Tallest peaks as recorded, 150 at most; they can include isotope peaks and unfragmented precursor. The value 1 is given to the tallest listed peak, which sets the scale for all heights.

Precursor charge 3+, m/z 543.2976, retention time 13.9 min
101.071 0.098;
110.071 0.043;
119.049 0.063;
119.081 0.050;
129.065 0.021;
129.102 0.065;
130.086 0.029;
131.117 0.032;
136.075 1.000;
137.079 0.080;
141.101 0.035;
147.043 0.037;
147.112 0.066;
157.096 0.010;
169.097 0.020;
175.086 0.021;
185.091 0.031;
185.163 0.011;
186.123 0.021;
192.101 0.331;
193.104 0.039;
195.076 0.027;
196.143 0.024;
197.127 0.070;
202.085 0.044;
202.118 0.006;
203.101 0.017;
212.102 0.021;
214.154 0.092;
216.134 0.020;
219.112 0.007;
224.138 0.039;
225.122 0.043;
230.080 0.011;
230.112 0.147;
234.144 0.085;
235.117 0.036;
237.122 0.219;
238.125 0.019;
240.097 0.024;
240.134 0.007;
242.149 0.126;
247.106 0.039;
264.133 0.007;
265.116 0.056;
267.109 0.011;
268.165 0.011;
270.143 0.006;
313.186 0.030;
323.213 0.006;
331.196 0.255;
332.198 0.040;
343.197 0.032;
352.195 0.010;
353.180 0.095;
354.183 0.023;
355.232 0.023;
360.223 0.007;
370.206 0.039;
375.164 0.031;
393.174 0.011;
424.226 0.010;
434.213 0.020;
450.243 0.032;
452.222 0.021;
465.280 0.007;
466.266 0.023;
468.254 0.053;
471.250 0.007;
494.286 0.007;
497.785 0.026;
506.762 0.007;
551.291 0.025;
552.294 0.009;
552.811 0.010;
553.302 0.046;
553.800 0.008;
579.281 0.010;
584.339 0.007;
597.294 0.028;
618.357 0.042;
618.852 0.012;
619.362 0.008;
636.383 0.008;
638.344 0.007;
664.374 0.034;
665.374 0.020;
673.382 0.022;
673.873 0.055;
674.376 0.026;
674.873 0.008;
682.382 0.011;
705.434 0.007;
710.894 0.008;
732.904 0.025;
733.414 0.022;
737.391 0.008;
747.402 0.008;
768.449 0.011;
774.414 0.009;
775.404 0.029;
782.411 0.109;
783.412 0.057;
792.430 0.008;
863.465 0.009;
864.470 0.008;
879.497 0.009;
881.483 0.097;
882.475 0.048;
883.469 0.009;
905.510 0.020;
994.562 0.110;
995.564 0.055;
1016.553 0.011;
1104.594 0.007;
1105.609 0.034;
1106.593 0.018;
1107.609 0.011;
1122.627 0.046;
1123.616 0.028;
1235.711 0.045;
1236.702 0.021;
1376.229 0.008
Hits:
  YTQLQLVK[Carbamidomethyl]EHPSK	0.90
Calculated mass: 1626.8730 Da | Backbone bonds with an ion: 12 of 12 | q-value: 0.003 | Source protein: NACHT, LRR and PYD domains-containing protein 3 (Nlrp3, Q8R4B8) | Position in protein: 164-176 | Organism: Mus musculus | Observed mass: 1626.871 Da
Fragment assignments:
147.112	y(1)
234.144	y(2)
331.196	y(3)
468.254	y(4)
597.294	y(5)
782.411	y(6)
881.483	y(7)
994.562	y(8)
497.785	y(8)^2+
1122.627	y(9)
1235.711	y(10)
618.357	y(10)^2+
682.382	y(11)^2+
732.904	y(12)^2+
265.116	b(2)
393.174	b(3)
747.402	b(6)
129.102	y(1)-H2O
130.086	y(1)-NH3
216.134	y(2)-H2O
313.186	y(3)-H2O
157.096	y(3)-H2O^2+
450.243	y(4)-H2O
579.281	y(5)-H2O
863.465	y(7)-H2O
1105.609	y(9)-NH3
552.811	y(9)-H2O^2+
553.302	y(9)-NH3^2+
673.382	y(11)-H2O^2+
673.873	y(11)-NH3^2+
247.106	b(2)-H2O
375.164	b(3)-H2O
237.122	a(2)
185.091	int PS
202.118	int TQ-CO
212.102	int TQ-H2O
214.154	int QL-CO
230.112	int TQ
235.117	int HP
242.149	int QL
267.109	int EH
343.197	int TQL
355.232	int LQL
370.206	int QLQ
434.213	int K[Carbamidomethyl]EH-H2O
452.222	int K[Carbamidomethyl]EH
471.250	int TQLQ
551.291	int VK[Carbamidomethyl]EH
101.071	Q immonium
110.071	H immonium
136.075	Y immonium
137.079	Y immonium iso1
238.125	a(2) iso1
332.198	y(3) iso1
552.294	int VK[Carbamidomethyl]EH iso1
553.800	y(9)-NH3^2+ iso1
674.376	y(11)-NH3^2+ iso1
674.873	y(11)-NH3^2+ iso2
783.412	y(6) iso1
864.470	y(7)-H2O iso1
995.564	y(8) iso1

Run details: In terms of species, the sample is from Mus musculus. Proteins were proteolysed with trypsin. The instrument was Q Exactive HF, and the fragmentation method was HCD.